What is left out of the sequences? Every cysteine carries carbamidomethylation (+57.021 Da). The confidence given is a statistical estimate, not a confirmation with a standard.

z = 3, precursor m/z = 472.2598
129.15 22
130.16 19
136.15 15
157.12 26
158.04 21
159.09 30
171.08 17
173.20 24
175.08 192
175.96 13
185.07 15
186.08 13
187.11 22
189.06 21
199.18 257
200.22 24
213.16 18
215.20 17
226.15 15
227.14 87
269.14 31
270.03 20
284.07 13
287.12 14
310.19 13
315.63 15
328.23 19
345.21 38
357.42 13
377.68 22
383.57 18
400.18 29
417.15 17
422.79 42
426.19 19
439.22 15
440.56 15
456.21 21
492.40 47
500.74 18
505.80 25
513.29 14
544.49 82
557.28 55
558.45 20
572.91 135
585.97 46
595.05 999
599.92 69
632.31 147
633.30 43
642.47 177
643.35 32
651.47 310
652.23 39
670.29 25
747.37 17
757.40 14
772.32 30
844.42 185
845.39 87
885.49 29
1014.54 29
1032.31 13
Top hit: LLTSRPDGASLER
Probability correct: 99%
Mods: none | Formula: C59H103N19O21 | Calculated monoisotopic mass: 1413.7576 Da | Share of listed intensity explained: 70% | Bond coverage: 7 of 12 | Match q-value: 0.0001 | Protein: Mosc domain protein (MSMEG_0146, A0QNS4) | Species: Mycolicibacterium smegmatis
Matched peaks:
157.12,y1-18
175.08,y1
199.18,a2
227.14,b2
400.18,y3-17
422.79,y8(2+)
456.21,b9(2+)
544.49,y10(2+)
557.28,y5-18
558.45,y5-18 isotope
595.05,y11(2+)
632.31,y6
633.30,y6 isotope
642.47,y12-18(2+)
651.47,y12(2+)
844.42,y8
845.39,y8 isotope

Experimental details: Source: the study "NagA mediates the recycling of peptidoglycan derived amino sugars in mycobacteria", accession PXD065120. Sample organism: Mycolicibacterium smegmatis. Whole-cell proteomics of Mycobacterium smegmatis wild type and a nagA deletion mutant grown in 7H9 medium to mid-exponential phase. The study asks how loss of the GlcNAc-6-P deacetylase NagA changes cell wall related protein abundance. The digestion used trypsin. Instrument for these spectra: Orbitrap Fusion. Fragments were measured at unit resolution, so match them within 0.5 m/z.